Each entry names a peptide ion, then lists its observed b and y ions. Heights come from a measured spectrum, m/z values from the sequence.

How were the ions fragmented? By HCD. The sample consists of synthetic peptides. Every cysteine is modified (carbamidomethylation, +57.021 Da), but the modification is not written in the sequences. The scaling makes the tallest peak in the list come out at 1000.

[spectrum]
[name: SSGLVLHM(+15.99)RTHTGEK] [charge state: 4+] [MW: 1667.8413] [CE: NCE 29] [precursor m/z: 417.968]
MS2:
- 147.113=451 [y1+]
- 175.071=398 [b2+]
- 232.093=35 [b3+]
- 286.145=52 [y5++]
- 333.177=120 [y3+]
- 333.180=120 [b9+++]
- 345.177=37 [b4+]
- 371.514=117 [y9+++]
- 409.208=248 [y10+++]
- 412.549=78 [b11+++]
- 414.720=63 [y7++]
- 434.225=191 [y4+]
- 442.231=315 [y11+++]
- 479.926=258 [y12+++]
- 488.237=281 [y8++]
- 498.933=880 [y13+++]
- 499.266=627 [b9++]
- 508.253=96 [b14+++]
- 527.944=462 [y14+++]
- 556.767=745 [y9++]
- 571.283=53 [y5+]
- 613.309=1000 [y10++]
- 662.843=840 [y11++]
- 672.331=48 [y6+]
- 719.385=98 [y12++]
- 747.896=65 [y13++]

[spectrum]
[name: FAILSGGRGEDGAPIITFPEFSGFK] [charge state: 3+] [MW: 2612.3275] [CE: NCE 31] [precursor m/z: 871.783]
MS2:
- 147.113=152 [y1+]
- 219.113=313 [b2+]
- 294.181=67 [y2+]
- 332.197=236 [b3+]
- 351.203=119 [y3+]
- 406.203=72 [y7++]
- 438.235=188 [y4+]
- 445.281=53 [b4+]
- 585.303=206 [y5+]
- 616.307=97 [b13++]
- 664.833=142 [b14++]
- 691.871=155 [y12++]
- 721.375=66 [b15++]
- 811.398=1000 [y7+]
- 813.414=73 [y15++]
- 958.467=372 [y8+]
- 1041.518=173 [y20++]
- 1059.515=632 [y9+]
- 1085.034=154 [y21++]
- 1103.548=177 [b11+]
- 1141.576=115 [y22++]
- 1160.584=96 [b23++]
- 1172.599=395 [y10+]
- 1231.607=593 [b13+]
- 1441.743=97 [b15+]

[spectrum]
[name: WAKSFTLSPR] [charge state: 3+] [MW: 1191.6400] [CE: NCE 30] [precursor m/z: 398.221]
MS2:
- 136.589=14 [y2++]
- 175.119=303 [y1+]
- 180.106=13 [y3++]
- 258.124=15 [b2+]
- 272.172=418 [y2+]
- 287.171=45 [y5++]
- 359.204=1000 [y3+]
- 386.219=60 [b3+]
- 417.729=21 [b7++]
- 468.269=57 [y8++]
- 472.288=805 [y4+]
- 503.788=44 [y9++]
- 573.336=348 [y5+]
- 620.319=15 [b5+]
- 720.404=157 [y6+]
- 807.436=489 [y7+]

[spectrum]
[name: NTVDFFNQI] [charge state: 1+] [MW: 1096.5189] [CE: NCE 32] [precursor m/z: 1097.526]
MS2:
- 216.098=784 [b2+]
- 260.160=273 [y2+]
- 315.166=292 [b3+]
- 374.203=195 [y3+]
- 430.193=1000 [b4+]
- 521.272=105 [y4+]
- 577.262=396 [b5+]
- 724.330=132 [b6+]
- 838.373=122 [b7+]
- 966.432=151 [b8+]

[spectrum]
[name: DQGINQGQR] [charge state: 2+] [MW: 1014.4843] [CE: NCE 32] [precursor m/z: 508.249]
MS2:
- 175.119=157 [y1+]
- 244.093=329 [b2+]
- 301.114=411 [b3+]
- 360.199=124 [y3+]
- 602.300=525 [y5+]
- 715.385=90 [y6+]
- 772.406=1000 [y7+]